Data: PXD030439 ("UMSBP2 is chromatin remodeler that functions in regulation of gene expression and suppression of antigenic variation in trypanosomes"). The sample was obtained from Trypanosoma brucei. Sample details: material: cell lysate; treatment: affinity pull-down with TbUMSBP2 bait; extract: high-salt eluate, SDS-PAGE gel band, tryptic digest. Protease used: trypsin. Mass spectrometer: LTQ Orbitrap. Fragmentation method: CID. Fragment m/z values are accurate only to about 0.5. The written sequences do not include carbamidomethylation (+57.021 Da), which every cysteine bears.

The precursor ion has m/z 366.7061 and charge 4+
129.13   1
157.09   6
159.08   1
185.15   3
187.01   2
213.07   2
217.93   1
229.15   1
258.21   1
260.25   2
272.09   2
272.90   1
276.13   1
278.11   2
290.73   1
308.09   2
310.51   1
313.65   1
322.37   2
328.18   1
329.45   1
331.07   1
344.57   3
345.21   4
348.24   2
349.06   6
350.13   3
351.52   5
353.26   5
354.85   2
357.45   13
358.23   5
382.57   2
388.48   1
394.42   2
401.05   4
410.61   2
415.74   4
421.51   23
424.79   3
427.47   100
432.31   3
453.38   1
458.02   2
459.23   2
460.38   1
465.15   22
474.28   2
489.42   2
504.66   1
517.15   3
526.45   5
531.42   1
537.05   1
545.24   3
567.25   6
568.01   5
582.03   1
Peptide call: ALVEHRNPDTLAK
Estimated confidence: secure, 99%
Competing matches: n/a
PTMs: none | Calculated mass: 1462.7892 Da | Error: +4.1 ppm | Share of listed intensity explained: 58% | Cleavages seen: 5 of 12 | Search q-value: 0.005 | Protein: Stress-induced protein sti1, putative (Tb05.26K5.210, Q57ZX0) | Position in protein: 328-340 | Taxon: Trypanosoma brucei | Precursor neutral mass: 1462.795 Da | Order not shown by the fragments: V3-E4, H5-D9, L11-K13
Interpreted peaks:
ion	m/z
y11^3	427.47
y11-H2O^3	421.51
y12^3	465.15
b10^2	567.25
a2	157.09
y9^2	526.45
b2	185.15
y4	432.31